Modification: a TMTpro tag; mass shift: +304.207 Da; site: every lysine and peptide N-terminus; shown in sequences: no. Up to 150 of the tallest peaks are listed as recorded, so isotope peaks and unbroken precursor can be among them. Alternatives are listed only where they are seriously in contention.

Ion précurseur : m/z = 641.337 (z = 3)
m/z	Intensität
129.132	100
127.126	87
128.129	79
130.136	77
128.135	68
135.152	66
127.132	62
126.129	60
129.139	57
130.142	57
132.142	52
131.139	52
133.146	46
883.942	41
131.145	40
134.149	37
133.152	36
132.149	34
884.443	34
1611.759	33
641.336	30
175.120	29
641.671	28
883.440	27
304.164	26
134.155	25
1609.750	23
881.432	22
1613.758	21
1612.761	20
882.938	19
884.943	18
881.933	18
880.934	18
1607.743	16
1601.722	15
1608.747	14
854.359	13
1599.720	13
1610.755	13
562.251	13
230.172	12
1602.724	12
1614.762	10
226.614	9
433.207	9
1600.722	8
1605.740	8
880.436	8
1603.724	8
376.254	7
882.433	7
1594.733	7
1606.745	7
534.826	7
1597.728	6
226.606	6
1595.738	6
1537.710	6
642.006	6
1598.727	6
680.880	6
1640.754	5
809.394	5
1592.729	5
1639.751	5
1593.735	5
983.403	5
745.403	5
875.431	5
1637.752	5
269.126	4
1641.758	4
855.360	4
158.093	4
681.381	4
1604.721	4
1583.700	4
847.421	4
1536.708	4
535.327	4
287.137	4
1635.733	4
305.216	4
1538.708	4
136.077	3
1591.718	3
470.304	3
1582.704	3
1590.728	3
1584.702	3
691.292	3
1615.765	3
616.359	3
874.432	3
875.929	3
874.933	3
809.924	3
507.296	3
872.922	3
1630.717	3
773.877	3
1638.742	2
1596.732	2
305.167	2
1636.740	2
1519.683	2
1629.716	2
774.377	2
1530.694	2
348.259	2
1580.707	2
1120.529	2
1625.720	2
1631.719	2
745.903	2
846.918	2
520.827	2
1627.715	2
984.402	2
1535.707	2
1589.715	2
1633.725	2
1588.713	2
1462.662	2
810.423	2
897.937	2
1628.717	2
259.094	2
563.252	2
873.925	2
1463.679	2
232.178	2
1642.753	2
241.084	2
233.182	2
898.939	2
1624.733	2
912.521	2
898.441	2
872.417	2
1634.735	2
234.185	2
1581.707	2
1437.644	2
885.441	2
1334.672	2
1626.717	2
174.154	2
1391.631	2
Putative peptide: AMKEYEEEER
Conf.: 99%
Calculated monoisotopic mass: 1920.9748 Da; Intensity explained: 66%; Cleavages seen: 9 of 9; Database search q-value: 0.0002; Organism: Mus musculus; Measured neutral mass: 1920.989 Da; Order not fixed by the main ion series: none
Interpreted peaks: 129.13 reporter ion, 127.13 reporter ion, 128.13 reporter ion, 130.14 reporter ion, 128.14 reporter ion, 135.15 reporter ion, 127.13 reporter ion, 126.13 reporter ion, 129.14 reporter ion, 130.14 reporter ion, 132.14 reporter ion, 131.14 reporter ion, 133.15 reporter ion, 131.15 reporter ion, 134.15 reporter ion, 133.15 reporter ion, 132.15 reporter ion, 641.34 p+++, 175.12 y1, 641.67 p+++ M+1, 304.16 y2, 134.16 reporter ion, 854.36 y6, 562.25 y4, 433.21 y3, 376.25 b1, 534.83 b4++, 642.01 p+++ M+2, 680.88 b6++, 983.40 y7, 745.40 b7++, 855.36 y6 M+1, 158.09 y1-NH3, 681.38 b6++ M+1, 535.33 b4++ M+1, 287.14 y2-NH3, 305.22 whole tag, 136.08 imm. Y, 470.30 b3++, 691.29 y5, 616.36 b5++, 809.92 b8++, 507.30 b2, 773.88 y9++, 305.17 y2 M+1, 774.38 y9++ M+1, 348.26 a1, 745.90 b7++ M+1, 984.40 y7 M+1, 810.42 b8++ M+1, 563.25 y4 M+1

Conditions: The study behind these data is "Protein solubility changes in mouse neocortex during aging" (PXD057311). The material is from Mus musculus. The protein sample was treated with trypsin for digestion. The instrument was Orbitrap Exploris 480, and the fragmentation method was HCD.